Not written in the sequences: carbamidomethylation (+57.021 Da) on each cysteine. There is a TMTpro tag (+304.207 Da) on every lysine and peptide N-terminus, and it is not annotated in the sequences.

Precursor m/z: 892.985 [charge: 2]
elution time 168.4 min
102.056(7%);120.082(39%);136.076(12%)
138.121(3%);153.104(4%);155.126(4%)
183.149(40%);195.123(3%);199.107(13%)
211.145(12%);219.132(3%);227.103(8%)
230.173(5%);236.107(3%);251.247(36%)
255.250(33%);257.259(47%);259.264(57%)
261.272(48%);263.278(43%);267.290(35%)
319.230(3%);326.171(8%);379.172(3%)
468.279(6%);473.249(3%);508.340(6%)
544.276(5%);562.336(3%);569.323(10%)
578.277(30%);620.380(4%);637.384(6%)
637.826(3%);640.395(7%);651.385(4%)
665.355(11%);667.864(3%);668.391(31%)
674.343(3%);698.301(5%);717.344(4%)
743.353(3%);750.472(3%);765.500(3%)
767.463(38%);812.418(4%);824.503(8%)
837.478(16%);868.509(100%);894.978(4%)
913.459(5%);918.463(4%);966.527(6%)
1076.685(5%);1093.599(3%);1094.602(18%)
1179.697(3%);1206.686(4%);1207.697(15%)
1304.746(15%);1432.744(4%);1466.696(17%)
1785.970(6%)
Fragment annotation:
102.056	imm E
120.082	imm F
136.076	imm Y
326.171	internal PID
468.279	b1
569.323	b2
578.277	y5
640.395	a3
668.391	b3
767.463	b4
868.509	b5
1094.602	b7
1179.697	a8
1207.697	b8
1304.746	b9
Potential peptides:
1) YTVVTPELPIDFS [firm, 99%]
Modified residues: only the fixed ones; Molecular formula: C78[13C]7H130N14[15N]2O25; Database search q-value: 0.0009; Precursor neutral mass: 1783.955 Da

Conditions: Species sampled: Cricetulus griseus. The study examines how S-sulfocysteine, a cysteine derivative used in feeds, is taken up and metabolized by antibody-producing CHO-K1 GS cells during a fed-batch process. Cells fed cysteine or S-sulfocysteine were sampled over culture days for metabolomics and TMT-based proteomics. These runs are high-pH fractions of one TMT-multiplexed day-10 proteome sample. Sample conditions: run type: fraction series; strain: CHO-K1 GS; material: cells; extract: tryptic peptides, high pH reversed-phase fraction; fraction: fraction 2. The sample was digested using trypsin. The spectra were recorded on timsTOF Pro.